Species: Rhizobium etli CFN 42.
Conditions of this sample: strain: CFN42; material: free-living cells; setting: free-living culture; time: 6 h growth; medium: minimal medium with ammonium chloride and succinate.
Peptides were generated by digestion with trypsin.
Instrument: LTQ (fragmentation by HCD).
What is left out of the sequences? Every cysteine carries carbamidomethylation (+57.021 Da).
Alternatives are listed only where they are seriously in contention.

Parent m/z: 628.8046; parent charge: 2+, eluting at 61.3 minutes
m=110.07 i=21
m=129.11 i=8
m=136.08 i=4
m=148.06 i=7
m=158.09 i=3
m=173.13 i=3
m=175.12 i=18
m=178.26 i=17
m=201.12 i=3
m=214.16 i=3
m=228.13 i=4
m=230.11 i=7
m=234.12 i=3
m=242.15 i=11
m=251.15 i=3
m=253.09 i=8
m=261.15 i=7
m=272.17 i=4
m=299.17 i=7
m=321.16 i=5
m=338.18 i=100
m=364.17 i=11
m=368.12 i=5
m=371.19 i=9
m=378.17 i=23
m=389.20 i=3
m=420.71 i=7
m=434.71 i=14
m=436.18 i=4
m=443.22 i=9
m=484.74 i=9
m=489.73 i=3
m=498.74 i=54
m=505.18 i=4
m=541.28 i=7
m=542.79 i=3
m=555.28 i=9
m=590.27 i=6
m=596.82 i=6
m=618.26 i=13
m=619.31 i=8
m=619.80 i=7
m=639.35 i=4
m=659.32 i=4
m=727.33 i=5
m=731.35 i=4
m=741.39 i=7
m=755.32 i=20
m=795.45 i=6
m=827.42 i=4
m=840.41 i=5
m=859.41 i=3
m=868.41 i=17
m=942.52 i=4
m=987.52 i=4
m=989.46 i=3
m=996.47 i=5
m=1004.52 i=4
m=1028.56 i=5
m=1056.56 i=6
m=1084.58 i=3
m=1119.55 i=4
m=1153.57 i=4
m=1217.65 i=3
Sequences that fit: {"HDDHLHIQIE": 0.50, "HDDHIHIQIE": 0.50}
Measured neutral mass: 1255.595 Da
Ion assignments (best match):
  110.07 immonium H
  148.06 y1
  214.16 internal IQ-CO
  242.15 internal IQ
  251.15 internal HL
  253.09 b2
  261.15 y2
  368.12 b3
  371.19 y3-H2O
  378.17 b6 2+
  389.20 y3
  434.71 b7 2+
  489.73 b8-H2O 2+
  498.74 b8 2+
  505.18 b4
  555.28 b9 2+
  590.27 a5
  618.26 b5
  619.80 precursor-H2O 2+
  639.35 y5
  727.33 a6
  755.32 b6
  840.41 a7
  868.41 b7
  996.47 b8
  1004.52 y8
  1119.55 y9